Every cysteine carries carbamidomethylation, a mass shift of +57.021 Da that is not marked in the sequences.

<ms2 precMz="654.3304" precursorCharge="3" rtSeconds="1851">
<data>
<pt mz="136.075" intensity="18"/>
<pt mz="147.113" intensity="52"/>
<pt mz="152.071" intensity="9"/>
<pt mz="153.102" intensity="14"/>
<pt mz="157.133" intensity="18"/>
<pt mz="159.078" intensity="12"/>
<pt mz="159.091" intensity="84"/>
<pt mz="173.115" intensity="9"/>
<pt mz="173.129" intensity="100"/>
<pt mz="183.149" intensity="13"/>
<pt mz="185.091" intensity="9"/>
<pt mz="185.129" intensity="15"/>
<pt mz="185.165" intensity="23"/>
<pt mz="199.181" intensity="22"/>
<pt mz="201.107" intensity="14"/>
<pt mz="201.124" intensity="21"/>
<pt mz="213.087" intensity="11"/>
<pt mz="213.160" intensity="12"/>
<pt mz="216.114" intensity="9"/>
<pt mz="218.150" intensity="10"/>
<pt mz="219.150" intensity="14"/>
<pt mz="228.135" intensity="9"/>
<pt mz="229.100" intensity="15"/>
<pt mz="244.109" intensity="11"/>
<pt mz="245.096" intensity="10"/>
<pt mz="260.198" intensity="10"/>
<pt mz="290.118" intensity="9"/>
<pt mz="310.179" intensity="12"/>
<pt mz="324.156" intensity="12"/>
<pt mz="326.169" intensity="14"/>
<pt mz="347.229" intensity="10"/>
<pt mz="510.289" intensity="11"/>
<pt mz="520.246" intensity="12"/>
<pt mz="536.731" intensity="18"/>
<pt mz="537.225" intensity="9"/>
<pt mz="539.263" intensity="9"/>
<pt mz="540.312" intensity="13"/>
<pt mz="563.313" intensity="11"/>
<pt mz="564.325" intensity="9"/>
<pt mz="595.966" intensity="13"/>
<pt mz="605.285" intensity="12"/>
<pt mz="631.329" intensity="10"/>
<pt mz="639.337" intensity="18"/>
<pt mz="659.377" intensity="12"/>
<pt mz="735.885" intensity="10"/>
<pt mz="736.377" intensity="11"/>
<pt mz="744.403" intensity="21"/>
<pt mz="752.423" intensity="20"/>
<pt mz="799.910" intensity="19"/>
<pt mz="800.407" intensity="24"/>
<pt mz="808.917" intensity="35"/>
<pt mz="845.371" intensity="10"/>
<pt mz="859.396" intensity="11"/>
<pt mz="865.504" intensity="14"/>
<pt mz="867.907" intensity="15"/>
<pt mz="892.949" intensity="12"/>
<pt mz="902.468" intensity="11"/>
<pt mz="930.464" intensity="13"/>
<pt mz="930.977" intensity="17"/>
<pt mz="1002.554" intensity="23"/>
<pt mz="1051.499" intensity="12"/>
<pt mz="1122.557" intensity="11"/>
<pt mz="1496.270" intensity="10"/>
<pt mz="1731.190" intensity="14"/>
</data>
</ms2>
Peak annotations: 136.075 (Y immonium), 147.113 (y1), 159.078 (b2), 159.091 (W immonium), 260.198 (y2), 347.229 (y3), 510.289 (y4), 605.285 (b10²⁺), 639.337 (y5), 735.885 (y12-NH3²⁺), 744.403 (y12²⁺), 752.423 (y6), 799.910 (y13-H2O²⁺), 800.407 (y13-NH3²⁺), 808.917 (y13²⁺), 865.504 (y7), 892.949 (y14-H2O²⁺), 930.464 (y15²⁺), 1002.554 (y8)
Likeliest peptide: TGWENENKHLIEYSLK, 99%
Mods: none
Elemental formula: C88H133N23O28
Calculated monoisotopic mass: 1959.9690 Da
Mass error: +0.2 ppm
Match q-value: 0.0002
From protein: Meso-diaminopimelate D-dehydrogenase (ANACAC_02722, B0MGK4)
Location: 259-274
Protein's organism: Anaerostipes caccae
Measured neutral mass: 1959.969 Da
Stretches of unproven order: N5-K8

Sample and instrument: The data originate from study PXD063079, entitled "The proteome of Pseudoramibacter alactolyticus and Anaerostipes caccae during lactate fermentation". Species listed for the study: Anaerostipes caccae and Pseudoramibacter alactolyticus. Experimental condition: material: cells; time: mid-exponential phase. Digestion: trypsin. Run on Q Exactive, fragmented with HCD.